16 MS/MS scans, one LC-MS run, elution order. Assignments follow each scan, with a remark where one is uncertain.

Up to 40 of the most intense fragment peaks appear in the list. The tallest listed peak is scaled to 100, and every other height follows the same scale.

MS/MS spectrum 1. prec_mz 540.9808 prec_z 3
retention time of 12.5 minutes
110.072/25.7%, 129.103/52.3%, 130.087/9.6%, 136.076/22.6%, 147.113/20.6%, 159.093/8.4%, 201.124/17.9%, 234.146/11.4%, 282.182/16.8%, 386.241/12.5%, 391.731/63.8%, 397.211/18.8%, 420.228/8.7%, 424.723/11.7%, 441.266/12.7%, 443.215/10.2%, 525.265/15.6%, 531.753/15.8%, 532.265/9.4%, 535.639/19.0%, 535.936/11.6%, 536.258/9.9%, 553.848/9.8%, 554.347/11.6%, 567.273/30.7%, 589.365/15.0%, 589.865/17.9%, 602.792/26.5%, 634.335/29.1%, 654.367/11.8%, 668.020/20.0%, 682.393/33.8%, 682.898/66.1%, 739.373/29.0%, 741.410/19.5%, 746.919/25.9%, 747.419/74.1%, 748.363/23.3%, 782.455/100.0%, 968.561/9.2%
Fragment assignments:
  553.848 y11^2
  589.365 y12^2 +A
  682.393 y14^2 +GE
  746.919 y15^2 +E
  554.347 y11^2+i
  589.865 y12^2+i
Top hit: KEGEAPAGVRPVVVGR (prob. 90%)
Elemental formula: C70H121N23O21 | Precursor error: +6.1 ppm | Explained intensity: 12% | Residues whose order the peaks leave open: G3-E4, P6-R16

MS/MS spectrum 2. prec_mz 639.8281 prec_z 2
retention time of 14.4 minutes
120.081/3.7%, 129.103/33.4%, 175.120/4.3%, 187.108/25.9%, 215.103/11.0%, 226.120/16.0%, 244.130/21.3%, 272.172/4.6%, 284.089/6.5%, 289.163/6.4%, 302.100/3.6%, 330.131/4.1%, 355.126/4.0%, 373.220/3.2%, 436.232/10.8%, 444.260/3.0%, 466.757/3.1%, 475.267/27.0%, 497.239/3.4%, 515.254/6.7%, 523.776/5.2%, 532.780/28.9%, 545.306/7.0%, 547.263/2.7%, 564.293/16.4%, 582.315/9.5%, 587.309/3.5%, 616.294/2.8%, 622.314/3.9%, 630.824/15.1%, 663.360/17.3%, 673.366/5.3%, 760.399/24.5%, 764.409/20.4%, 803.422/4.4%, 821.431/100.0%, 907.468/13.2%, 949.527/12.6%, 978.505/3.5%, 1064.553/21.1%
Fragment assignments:
  175.120 y1 +R
  289.163 y3 +GG
  436.232 y4 +F
  564.293 y5 +Q
  663.360 y6 +V
  764.409 y7 +T
  821.431 y8 +G
  949.527 y9 +K
  475.267 y9^2
  1064.553 y10 +D
  532.780 y10^2
  582.315 y11^2 +V
  215.103 b2 +DV
  330.131 b3 +D
  515.254 b5 +KG
  616.294 b6 +T
  547.263 y5-NH3
  803.422 y8-H2O
  466.757 y9-NH3^2
  523.776 y10-H2O^2
  497.239 b5-H2O
  187.108 a2
  630.824 precursor-H2O^2
  244.130 int(DK)
  120.081 F immonium
Top hit: DVDKGTVQFGGR (prob. 99%)
Elemental formula: C54H87N17O19 | Precursor error: +4.1 ppm | Explained intensity: 74% | Residues whose order the peaks leave open: none
Probable co-eluting peptide: EGDAFSQTATPR, 2+, precursor 640.30. Ions: y2 272.172, b3 302.100, y3 373.220, y4 444.260, y5 545.306, y6 673.366, y7 760.399, y8 907.468, y9 978.505

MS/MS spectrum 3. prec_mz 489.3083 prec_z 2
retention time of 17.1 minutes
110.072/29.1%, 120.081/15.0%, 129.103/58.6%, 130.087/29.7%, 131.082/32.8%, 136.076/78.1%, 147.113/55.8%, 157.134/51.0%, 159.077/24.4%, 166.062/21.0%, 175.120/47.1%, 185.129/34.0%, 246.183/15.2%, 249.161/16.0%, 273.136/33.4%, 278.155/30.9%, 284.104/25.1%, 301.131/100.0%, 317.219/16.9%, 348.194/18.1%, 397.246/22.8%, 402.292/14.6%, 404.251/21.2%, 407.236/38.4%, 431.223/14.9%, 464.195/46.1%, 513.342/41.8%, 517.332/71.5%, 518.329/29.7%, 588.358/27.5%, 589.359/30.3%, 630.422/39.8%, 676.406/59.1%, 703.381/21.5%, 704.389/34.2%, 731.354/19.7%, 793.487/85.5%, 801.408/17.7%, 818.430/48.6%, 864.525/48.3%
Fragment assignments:
  147.113 y1 +K
  404.251 y3 +KE
  517.332 y4 +L
  630.422 y5 +I
  793.487 y6 +Y
  397.246 y6^2
  864.525 y7 +A
  185.129 b2 +LA
  348.194 b3 +Y
  129.103 y1-H2O
  130.087 y1-NH3
  157.134 a2
  136.076 Y immonium
Top hit: LAYILKEK (prob. 99%)
Elemental formula: C47H80N10O12 | Precursor error: +6.5 ppm | Explained intensity: 42% | Residues whose order the peaks leave open: K6-E7

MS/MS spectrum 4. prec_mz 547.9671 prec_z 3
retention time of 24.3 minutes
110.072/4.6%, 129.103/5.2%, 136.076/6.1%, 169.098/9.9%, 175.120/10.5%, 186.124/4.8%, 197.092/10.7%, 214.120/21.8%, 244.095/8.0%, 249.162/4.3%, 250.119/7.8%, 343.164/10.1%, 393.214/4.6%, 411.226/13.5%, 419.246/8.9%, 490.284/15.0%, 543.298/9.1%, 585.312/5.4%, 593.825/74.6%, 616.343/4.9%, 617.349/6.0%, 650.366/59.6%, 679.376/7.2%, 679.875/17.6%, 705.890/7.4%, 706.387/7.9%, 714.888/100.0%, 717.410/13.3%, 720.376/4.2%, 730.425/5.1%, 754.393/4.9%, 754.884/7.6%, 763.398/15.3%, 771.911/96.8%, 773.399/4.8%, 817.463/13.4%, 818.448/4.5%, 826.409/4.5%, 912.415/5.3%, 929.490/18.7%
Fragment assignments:
  175.120 y1 +R
  419.246 y3 +MI
  490.284 y4 +A
  717.410 y6 +NL
  929.490 y8 +PD
  543.298 y9^2 +R
  593.825 y10^2 +T
  650.366 y11^2 +I
  714.888 y12^2 +E
  771.911 y13^2 +N
  214.120 b2 +VN
  343.164 b3 +E
  585.312 y10-NH3^2
  763.398 y13-NH3^2
  197.092 b2-NH3
  186.124 a2
  244.095 int(NE)
Top hit: VNEITRPDNLAMIR (prob. 99%)
Elemental formula: C69H120N22O22S | Precursor error: +7.7 ppm | Explained intensity: 75% | Residues whose order the peaks leave open: P7-D8, N9-L10, M12-I13

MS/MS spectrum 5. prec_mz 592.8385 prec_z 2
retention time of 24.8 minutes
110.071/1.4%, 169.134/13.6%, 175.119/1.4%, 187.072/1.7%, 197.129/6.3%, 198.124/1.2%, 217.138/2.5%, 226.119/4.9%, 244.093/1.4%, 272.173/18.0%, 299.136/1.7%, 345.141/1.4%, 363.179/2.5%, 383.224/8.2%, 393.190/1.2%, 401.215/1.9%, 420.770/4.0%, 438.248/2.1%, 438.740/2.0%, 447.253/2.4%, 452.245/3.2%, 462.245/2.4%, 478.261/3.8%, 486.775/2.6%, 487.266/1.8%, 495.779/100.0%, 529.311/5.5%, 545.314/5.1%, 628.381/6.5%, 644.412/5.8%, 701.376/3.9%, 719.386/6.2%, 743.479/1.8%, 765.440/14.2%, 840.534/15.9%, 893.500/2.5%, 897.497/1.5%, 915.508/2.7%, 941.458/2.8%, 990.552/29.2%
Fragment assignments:
  175.119 y1 +R
  644.412 y6
  743.479 y7 +V
  840.534 y8 +P
  420.770 y8^2
  187.072 b2 +AD
  244.093 b3 +G
  345.141 b4 +T
Top hit: ADGTPVSVVALR (prob. 90%)
Elemental formula: C51H89N15O17 | Precursor error: +5.4 ppm | Explained intensity: 11% | Residues whose order the peaks leave open: A1-D2, S7-L11

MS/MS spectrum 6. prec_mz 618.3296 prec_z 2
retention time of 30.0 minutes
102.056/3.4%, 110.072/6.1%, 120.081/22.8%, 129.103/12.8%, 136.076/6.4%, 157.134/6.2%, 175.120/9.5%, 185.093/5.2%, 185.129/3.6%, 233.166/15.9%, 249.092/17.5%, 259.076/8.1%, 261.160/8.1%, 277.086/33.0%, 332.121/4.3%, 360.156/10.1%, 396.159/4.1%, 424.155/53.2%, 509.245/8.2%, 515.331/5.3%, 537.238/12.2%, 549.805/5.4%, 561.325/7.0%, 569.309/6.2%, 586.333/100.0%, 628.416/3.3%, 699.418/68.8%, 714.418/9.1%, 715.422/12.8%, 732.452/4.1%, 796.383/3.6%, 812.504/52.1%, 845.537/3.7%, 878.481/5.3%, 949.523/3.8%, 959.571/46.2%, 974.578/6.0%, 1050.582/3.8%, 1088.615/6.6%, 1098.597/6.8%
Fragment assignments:
  175.120 y1 +R
  586.333 y5
  699.418 y6 +L
  812.504 y7 +I
  959.571 y8 +F
  1088.615 y9 +E
  277.086 b2 +M(+15.99)E
  424.155 b3 +F
  537.238 b4 +I
  569.309 y5-NH3
  259.076 b2-H2O
  360.156 b3-CH4SO
  249.092 a2
  396.159 a3
  509.245 a4
  185.093 int(PS)
  233.166 int(FI-CO)
  261.160 int(FI)
  102.056 E immonium
  120.081 F immonium
Top hit: M(+15.99)EFILPSNIR (prob. 99%)
Elemental formula: C55H90N14O16S | Precursor error: +5.4 ppm | Explained intensity: 80% | Residues whose order the peaks leave open: P6-I9

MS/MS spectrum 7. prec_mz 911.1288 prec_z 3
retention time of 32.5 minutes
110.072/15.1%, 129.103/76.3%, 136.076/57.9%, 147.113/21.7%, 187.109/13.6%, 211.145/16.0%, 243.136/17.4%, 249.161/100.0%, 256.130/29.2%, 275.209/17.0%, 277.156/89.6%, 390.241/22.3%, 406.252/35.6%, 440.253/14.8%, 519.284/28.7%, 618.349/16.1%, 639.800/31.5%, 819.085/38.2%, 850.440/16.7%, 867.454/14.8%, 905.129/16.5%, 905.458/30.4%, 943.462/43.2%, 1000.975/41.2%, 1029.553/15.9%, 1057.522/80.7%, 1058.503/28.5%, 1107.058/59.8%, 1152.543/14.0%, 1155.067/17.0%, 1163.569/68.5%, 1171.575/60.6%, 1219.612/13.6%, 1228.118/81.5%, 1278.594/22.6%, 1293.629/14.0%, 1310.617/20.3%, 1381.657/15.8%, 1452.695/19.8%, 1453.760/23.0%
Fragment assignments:
  147.113 y1 +K
  275.209 y2 +K
  406.252 y3 +M
  850.440 y7
  1278.594 y11
  639.800 y11^2
  943.462 y16^2
  1000.975 y17^2 +D
  1057.522 y18^2 +L
  1107.058 y19^2 +V
  1171.575 y20^2 +E
  1228.118 y21^2 +L
  819.085 y21^3
  277.156 b2 +YL
  390.241 b3 +L
  519.284 b4 +E
  618.349 b5 +V
  1163.569 b20^2
  129.103 y1-H2O
  1219.612 y21-NH3^2
  249.161 a2
  905.129 precursor-H2O^3
  905.458 precursor-NH3^3
  243.136 int(LE)
  110.072 H immonium
  136.076 Y immonium
Top hit: YLLEVLDNVTRHPESDLSEDMKK (prob. 99%)
Elemental formula: C118H191N31O41S | Precursor error: +4.1 ppm | Explained intensity: 81% | Residues whose order the peaks leave open: Y1-L2, N8-H12, P13-D16, L17-D20

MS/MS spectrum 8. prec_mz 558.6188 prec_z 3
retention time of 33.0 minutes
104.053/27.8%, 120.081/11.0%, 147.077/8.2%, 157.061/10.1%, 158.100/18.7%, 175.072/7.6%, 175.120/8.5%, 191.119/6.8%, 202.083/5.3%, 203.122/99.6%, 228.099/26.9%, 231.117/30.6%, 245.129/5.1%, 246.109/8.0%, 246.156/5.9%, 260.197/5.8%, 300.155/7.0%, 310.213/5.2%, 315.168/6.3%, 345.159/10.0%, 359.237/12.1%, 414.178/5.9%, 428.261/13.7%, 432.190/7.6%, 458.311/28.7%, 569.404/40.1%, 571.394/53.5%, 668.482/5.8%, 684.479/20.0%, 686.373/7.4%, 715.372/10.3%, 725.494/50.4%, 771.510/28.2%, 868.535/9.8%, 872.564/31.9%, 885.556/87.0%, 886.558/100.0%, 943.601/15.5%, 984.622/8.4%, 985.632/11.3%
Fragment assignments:
  175.120 y1 +R
  428.261 y4 +PVG
  715.372 y7 +GTE
  104.053 M immonium
  120.081 F immonium
Top hit: GAIPFMENVGTEPVGR (prob. 60%)
Probable co-eluting peptide: MVNSLLVLAR, 2+, precursor 558.34. Ions: b2 231.117, y2 246.156, b3 345.159, y3 359.237, b4 432.190, y4 458.311, y5 571.394, y6 684.479, y7 771.510, y8 885.556, y9 984.622

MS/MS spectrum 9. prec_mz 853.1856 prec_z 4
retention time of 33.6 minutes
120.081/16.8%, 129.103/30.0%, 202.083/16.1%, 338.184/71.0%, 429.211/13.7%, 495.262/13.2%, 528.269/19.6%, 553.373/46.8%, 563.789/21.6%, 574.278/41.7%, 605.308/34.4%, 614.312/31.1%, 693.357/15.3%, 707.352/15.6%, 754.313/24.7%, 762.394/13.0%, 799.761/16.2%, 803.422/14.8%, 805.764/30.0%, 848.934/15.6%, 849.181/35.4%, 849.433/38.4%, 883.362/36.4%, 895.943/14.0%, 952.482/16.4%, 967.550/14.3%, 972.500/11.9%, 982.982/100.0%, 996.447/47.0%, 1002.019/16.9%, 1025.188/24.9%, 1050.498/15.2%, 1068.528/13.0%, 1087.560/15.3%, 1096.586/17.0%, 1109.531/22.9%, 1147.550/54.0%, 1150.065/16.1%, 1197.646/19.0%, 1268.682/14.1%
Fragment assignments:
  338.184 y2 +YR
  754.313 y5 +WDD
  883.362 y6 +E
  996.447 y7 +I
  1109.531 y8 +L
  202.083 b2 +NS
  429.211 b4 +NL
  848.934 precursor-NH3^4
  849.181 precursor-NH3^4+i
  849.433 precursor-NH3^4+2i
Top hit: NSNLMKEILGEHTHANIVGNKLIEWDDYR (prob. 90%)
Elemental formula: C149H233N43O47S | Precursor error: +7.3 ppm | Explained intensity: 31% | Residues whose order the peaks leave open: N1-S2, N3-L4, M5-K21, W25-D27, Y28-R29

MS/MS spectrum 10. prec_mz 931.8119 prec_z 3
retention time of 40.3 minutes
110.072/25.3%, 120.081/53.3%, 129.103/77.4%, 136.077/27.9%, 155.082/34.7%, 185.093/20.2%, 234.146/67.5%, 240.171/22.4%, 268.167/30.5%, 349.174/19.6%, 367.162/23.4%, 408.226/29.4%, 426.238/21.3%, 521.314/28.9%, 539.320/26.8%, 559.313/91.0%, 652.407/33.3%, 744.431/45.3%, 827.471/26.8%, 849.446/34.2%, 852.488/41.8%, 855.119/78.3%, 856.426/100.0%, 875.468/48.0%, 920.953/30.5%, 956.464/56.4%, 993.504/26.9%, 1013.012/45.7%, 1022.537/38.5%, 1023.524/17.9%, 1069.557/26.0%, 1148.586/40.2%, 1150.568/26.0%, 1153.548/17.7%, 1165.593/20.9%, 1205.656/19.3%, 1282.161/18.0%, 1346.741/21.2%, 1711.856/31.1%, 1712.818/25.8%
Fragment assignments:
  234.146 y2 +SK
  349.174 y3 +D
  559.313 y5 +PI
  744.431 y7 +GK
  875.468 y8 +M
  1022.537 y9 +F
  1711.856 y15
  856.426 y15^2
  920.953 y16^2 +E
  956.464 y17^2 +A
  1013.012 y18^2 +I
  1069.557 y19^2 +L
  1148.586 y21^2 +GT
  1282.161 y24^2 +PGL
  855.119 y24^3
  129.103 y1-H2O
  367.162 b4-H2O
  155.082 int(PG)
  185.093 int(PS)
  268.167 int(PGL)
  426.238 int(PGLGT)
  539.320 int(PGLGTL)
  120.081 F immonium
Top hit: ETPGLGTLIAEPSFTEQFMGKPIDSK (prob. 99%)
Elemental formula: C125H197N29O41S | Precursor error: +7.0 ppm | Explained intensity: 70% | Residues whose order the peaks leave open: E1-T2, P3-L5, G6-T7, P12-Q17, G20-K21, P22-I23, S25-K26

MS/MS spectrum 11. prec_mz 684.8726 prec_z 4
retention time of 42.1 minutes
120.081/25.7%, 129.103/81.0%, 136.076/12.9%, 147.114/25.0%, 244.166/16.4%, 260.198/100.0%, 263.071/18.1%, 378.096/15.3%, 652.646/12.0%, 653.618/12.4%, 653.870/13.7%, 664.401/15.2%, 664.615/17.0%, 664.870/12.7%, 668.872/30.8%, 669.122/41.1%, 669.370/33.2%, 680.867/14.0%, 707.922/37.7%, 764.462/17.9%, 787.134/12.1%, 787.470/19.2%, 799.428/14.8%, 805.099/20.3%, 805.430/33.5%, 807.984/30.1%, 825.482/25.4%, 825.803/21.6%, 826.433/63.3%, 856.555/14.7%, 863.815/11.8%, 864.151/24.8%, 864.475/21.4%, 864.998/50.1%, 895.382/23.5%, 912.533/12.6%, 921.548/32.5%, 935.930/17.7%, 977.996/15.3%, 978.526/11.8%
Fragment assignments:
  147.114 y1 +K
  260.198 y2 +L
  856.555 y7
  664.401 y11^2
  707.922 y12^2 +S
  764.462 y13^2 +L
  807.984 y14^2 +S
  864.998 y15^2 +N
  921.548 y16^2 +I
  787.134 y20^3
  825.482 y21^3 +D
  863.815 y22^3 +D
  263.071 b2 +M(+15.99)D
  378.096 b3 +D
  895.382 b7
  826.433 b21^3
  129.103 y1-H2O
  912.533 y16-H2O^2
  668.872 precursor-CH4SO^4
  120.081 F immonium
  669.122 precursor-CH4SO^4+i
  669.370 precursor-CH4SO^4+2i
  787.470 y20^3+i
  864.151 y22^3+i
Top hit: M(+15.99)DDFEKIINSLSDKEVILRVDLK (prob. 99%)
Elemental formula: C120H202N30O40S | Precursor error: +7.2 ppm | Explained intensity: 74% | Residues whose order the peaks leave open: F4-I7, D13-V16, I17-D21

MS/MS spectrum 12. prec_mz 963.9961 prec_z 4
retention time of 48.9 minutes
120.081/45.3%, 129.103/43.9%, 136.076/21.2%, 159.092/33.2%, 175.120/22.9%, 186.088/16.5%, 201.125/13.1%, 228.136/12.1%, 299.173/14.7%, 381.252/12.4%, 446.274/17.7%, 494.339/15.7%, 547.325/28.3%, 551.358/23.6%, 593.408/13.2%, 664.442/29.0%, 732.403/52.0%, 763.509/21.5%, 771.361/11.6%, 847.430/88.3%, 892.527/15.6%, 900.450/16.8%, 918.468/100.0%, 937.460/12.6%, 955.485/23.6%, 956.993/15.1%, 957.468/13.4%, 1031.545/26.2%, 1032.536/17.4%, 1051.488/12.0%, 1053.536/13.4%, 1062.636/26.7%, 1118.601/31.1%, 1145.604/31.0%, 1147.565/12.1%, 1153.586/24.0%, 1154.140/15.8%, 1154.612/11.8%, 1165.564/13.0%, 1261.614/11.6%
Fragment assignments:
  175.120 y1 +R
  446.274 y4 +GTL
  547.325 y5 +T
  732.403 y7 +GQ
  847.430 y8 +D
  918.468 y9 +A
  1031.545 y10 +L
  1145.604 y11 +N
  381.252 b4
  551.358 b6 +GL
  664.442 b7 +L
  763.509 b8 +V
  1062.636 b11 +NGQ
  900.450 y9-H2O
  186.088 int(GQ)
  228.136 int(LN)
  299.173 int(NLA)
  494.339 int(PLGLL)
  593.408 int(PLGLLV)
  120.081 F immonium
  159.092 W immonium
Top hit: VAPLGLLVNGQPSWNTGQWAFEGGDLNLADGQTGTLR (prob. 90%)
Elemental formula: C171H262N48O54 | Precursor error: +8.3 ppm | Explained intensity: 66% | Residues whose order the peaks leave open: V1-L4, G5-L6, N9-Q11, P12-L26, G31-Q32, G34-L36

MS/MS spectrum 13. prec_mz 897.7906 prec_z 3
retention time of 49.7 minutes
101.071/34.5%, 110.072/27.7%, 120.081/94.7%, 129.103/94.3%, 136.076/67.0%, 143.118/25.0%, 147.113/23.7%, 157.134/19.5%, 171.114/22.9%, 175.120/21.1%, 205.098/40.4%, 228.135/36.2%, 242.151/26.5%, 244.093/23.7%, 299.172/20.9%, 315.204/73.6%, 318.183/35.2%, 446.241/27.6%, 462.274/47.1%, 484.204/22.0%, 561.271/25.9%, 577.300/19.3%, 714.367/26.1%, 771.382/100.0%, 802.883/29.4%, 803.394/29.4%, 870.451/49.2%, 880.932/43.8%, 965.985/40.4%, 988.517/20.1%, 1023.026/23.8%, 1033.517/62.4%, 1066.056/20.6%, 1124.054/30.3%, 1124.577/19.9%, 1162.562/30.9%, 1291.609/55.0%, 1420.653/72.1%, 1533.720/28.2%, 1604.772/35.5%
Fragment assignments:
  147.113 y1 +K
  315.204 y3 +PA
  462.274 y4 +F
  577.300 y5 +D
  714.367 y6 +H
  771.382 y7 +G
  870.451 y8 +V
  1033.517 y9 +Y
  1162.562 y10 +E
  1291.609 y11 +E
  1420.653 y12 +E
  1533.720 y13 +I
  1604.772 y14 +A
  802.883 y14^2
  880.932 y16^2 +GV
  965.985 y18^2 +GI
  1066.056 y20^2 +SL
  205.098 b2 +FG
  318.183 b3 +L
  446.241 b4 +Q
  561.271 b5 +D
  988.517 b10
  129.103 y1-H2O
  143.118 int(GL-CO)
  171.114 int(GL)
  228.135 int(GIG)
  242.151 int(LQ)
  244.093 int(QD)
  299.172 int(GLQ)
  101.071 Q immonium
  110.072 H immonium
  120.081 F immonium
  136.076 Y immonium
Top hit: FGLQDSLGIGVAIEEEYVGHDFPAK (prob. 99%)
Elemental formula: C123H183N29O39 | Precursor error: +10.1 ppm | Explained intensity: 89% | Residues whose order the peaks leave open: F1-G2, S6-L7, G8-I9, P23-A24

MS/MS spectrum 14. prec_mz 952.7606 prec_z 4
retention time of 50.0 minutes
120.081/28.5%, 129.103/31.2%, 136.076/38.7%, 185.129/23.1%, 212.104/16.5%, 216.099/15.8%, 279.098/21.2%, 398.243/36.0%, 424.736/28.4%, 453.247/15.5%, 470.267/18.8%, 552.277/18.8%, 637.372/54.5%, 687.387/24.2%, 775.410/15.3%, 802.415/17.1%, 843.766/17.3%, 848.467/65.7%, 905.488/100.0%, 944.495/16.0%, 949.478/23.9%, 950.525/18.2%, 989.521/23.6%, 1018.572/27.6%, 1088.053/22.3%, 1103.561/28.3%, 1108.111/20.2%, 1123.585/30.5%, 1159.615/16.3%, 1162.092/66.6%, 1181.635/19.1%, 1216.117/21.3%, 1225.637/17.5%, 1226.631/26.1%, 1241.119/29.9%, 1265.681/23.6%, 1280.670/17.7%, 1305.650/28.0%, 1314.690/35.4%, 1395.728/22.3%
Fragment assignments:
  398.243 y4
  637.372 y7 +PAA
  848.467 y9 +PN
  424.736 y9^2
  905.488 y10 +G
  453.247 y10^2
  1018.572 y11 +I
  1181.635 y12 +Y
  1395.728 b24^2
  129.103 y1-H2O
  212.104 int(PN)
  120.081 F immonium
  136.076 Y immonium
Top hit: MGPEQVEEVAKKMVEEIKPDFIVYIGPNPAAPGPK (prob. 60%)

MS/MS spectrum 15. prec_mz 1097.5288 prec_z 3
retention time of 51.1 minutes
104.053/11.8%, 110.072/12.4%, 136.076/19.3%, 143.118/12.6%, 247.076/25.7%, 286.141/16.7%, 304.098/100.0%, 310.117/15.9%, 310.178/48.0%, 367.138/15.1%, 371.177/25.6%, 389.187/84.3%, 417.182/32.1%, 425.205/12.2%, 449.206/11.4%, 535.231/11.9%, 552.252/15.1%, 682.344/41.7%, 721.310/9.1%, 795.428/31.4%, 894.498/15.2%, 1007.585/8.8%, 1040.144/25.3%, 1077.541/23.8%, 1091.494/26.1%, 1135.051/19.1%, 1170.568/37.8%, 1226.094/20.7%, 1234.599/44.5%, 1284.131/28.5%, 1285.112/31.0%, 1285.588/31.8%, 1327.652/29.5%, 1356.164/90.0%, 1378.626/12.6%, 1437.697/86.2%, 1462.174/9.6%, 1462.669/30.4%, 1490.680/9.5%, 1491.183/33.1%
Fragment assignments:
  310.178 y2 +YK
  425.205 y3 +D
  682.344 y6 +GSL
  795.428 y7 +I
  894.498 y8 +V
  1007.585 y9 +L
  1077.541 y18^2
  1135.051 y19^2 +D
  1170.568 y20^2 +A
  1234.599 y21^2 +Q
  1284.131 y22^2 +V
  1327.652 y23^2 +S
  1356.164 y24^2 +G
  1437.697 y25^2 +Y
  247.076 b2 +MD
  304.098 b3 +G
  417.182 b4 +I
  1491.183 b27^2
  1226.094 y21-NH3^2
  389.187 a4
  286.141 int(DGI)
  449.206 int(DGIY)
  104.053 M immonium
  136.076 Y immonium
Top hit: MDGIYGSVQADSEEWERSGWLVIGSLDYK (prob. 99%)
Elemental formula: C146H216N36O49S | Precursor error: +12.4 ppm | Explained intensity: 75% | Residues whose order the peaks leave open: M1-D2, S12-W20, G24-L26, Y28-K29
Probable co-eluting peptide: DGHGPAWGNSLFEDAAEFGYGMGMAFNQRR, 3+, precursor 1096.83. Ions: b3 310.117, b4 367.138, b6 535.231, b7 721.310

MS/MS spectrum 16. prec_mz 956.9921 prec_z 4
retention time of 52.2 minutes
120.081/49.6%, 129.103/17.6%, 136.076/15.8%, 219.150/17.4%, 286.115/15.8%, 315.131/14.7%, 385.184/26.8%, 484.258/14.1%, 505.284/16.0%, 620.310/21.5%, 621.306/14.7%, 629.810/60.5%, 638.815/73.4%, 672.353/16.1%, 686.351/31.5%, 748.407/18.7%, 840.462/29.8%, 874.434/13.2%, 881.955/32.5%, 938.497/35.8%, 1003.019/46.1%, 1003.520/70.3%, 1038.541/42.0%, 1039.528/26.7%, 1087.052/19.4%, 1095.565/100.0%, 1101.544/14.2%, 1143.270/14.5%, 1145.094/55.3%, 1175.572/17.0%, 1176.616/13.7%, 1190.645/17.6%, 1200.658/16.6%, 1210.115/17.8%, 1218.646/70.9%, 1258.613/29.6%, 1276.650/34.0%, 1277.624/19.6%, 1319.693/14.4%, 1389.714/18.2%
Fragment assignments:
  505.284 y4
  620.310 y5 +D
  748.407 y6 +K
  1190.645 y10
  1319.693 y11 +E
  881.955 y15^2
  938.497 y16^2 +I
  1003.019 y17^2 +E
  1038.541 y18^2 +A
  1095.565 y19^2 +N
  1145.094 y20^2 +V
  1218.646 y32^3
  286.115 b3 +NGN
  385.184 b4 +V
  484.258 b5 +V
  840.462 b8 +KEV
  1003.520 b9 +Y
  1175.572 b11 +GD
  638.815 b12^2 +T
  1389.714 b13 +I
  129.103 y1-H2O
  1087.052 y19-NH3^2
  1210.115 y21-NH3^2
  1258.613 b12-H2O
  629.810 b12-H2O^2
  686.351 b13-H2O^2
  315.131 int(NAE)
  120.081 F immonium
  136.076 Y immonium
Top hit: NGNVVKEVYGDTIFVNAEINESLESELLKDLNMK (prob. 99%)
Elemental formula: C167H270N42O58S | Precursor error: +5.3 ppm | Explained intensity: 83% | Residues whose order the peaks leave open: N1-G2, K6-V8, G10-D11, N20-L23, S25-L28, L31-K34

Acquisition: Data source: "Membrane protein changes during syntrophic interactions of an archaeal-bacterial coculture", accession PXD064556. The study's record names Nitratidesulfovibrio vulgaris str. Hildenborough and Methanococcus maripaludis S2. Recorded for this sample: material: whole cells; medium: CCMA medium, anaerobic, 37 °C; time: stationary phase. Proteins were proteolysed with trypsin. Fragmentation: HCD; instrument: Orbitrap Exploris 480.